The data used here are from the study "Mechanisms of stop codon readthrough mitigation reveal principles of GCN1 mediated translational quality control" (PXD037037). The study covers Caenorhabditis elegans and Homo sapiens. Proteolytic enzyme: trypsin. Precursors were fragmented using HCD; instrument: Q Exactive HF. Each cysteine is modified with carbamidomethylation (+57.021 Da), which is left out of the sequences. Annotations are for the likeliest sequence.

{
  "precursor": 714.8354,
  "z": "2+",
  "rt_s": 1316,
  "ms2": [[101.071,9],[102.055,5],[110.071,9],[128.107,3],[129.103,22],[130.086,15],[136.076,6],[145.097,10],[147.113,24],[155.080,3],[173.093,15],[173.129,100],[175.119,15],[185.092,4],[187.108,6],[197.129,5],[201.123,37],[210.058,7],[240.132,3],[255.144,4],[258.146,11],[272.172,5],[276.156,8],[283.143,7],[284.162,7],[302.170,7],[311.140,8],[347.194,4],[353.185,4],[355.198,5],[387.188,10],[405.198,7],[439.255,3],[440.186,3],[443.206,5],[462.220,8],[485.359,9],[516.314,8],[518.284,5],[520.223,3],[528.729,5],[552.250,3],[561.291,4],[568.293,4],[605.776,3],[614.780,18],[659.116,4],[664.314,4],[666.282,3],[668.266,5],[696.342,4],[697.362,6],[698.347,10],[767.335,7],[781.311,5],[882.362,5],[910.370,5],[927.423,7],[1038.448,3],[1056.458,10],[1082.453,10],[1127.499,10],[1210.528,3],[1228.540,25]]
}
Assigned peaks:
147.113  y1
276.156  y2
347.194  y3
462.220  y4
561.291  y5
698.347  y6
927.423  y8
1056.458  y9
528.729  y9 2+
1127.499  y10
1228.540  y11
614.780  y11 2+
664.314  y12 2+
201.123  b2
302.170  b3
129.103  y1-H2O
130.086  y1-NH3
258.146  y2-H2O
1038.448  y9-H2O
520.223  y9-NH3 2+
1210.528  y11-H2O
605.776  y11-H2O 2+
284.162  b3-H2O
355.198  b4-H2O
173.129  a2
145.097  int. TA-CO
155.080  int. TA-H2O
173.093  int. TA
102.055  immonium E
110.071  immonium H
Call: TVTAENDHVDAEK
Match probability: 0.99
PTMs: none
Calculated mass: 1427.6529 Da
Backbone bonds with an ion: 11 of 12
Protein match: Condensin-2 complex subunit hcp-6 (hcp-6, Q95Y84)
Protein positions: 1525-1537
Neutral mass: 1427.656 Da